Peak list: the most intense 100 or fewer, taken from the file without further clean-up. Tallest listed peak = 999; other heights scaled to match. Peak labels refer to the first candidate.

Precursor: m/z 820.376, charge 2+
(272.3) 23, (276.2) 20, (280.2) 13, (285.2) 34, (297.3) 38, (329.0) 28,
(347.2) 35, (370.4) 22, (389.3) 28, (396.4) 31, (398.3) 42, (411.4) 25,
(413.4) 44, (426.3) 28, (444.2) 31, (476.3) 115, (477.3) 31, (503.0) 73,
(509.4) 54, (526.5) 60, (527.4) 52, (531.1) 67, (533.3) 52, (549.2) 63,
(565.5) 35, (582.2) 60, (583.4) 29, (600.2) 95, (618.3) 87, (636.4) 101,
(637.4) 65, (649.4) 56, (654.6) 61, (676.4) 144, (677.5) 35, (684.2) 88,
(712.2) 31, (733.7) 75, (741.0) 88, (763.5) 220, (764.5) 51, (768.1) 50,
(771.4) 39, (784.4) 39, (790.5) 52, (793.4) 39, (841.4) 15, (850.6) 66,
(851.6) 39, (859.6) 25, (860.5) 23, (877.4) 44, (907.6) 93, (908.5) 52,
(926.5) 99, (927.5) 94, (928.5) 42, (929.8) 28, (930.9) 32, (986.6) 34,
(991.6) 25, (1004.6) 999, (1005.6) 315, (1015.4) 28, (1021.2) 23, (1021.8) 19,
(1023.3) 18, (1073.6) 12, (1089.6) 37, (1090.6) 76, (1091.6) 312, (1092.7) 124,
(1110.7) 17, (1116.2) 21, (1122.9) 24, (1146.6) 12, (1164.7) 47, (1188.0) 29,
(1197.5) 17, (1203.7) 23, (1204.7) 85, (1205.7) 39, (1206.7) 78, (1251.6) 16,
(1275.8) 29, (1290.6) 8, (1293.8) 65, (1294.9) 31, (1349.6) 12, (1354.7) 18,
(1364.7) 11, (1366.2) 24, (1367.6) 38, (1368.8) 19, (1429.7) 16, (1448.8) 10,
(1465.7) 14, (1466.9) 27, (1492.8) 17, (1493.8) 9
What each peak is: y2+ +TR (276.2), y3+ +L (389.3), y4+ +S (476.3), y6+ +SL (676.4), y7+ +S (763.5), y8+ +S (850.6), y9+ +G (907.6), y10+ +P (1004.6), y11+ +S (1091.6), y12+ +D (1206.7), y13+ +S (1293.8), b4+ (347.2), b6+ +SD (549.2), b7+ +S (636.4), b9+ +PG (790.5), b10+ +S (877.4), b13+ +SSL (1164.7), b14+ +S (1251.6), b15+ +L (1364.7), y10-H2O+ (986.6), y11-H2O+ (1073.6), b7-H2O+ (618.3), y4+ 13C (477.3), y6+ 13C (677.5), y7+ 13C (764.5), y8+ 13C (851.6), y9+ 13C (908.5), y10+ 13C (1005.6), y11+ 13C (1092.7), y13+ 13C (1294.9)
Candidates, best first:
1. SSGDSDSPGSSSLSLTR, probability 0.99
PTMs: none
Formula: C63H106N20O31
Explained intensity: 55%
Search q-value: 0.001
From protein: SH3 and PX domain-containing protein 2A (SH3PXD2A, Q5TCZ1)
Residues: 638-654
Termini: one end was not made by the enzyme
Stretches of unproven order: S1-D4, S12-L13, T16-R17

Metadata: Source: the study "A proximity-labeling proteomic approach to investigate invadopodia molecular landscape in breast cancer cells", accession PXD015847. Species: Homo sapiens. Conditions of this sample: strain: MDA-MB-231; material: cells; extract: avidin pulldown of biotinylated proteins. enzyme=trypsin. Note that the instrument was LTQ Orbitrap Velos. Fragment m/z values are accurate only to about 0.5.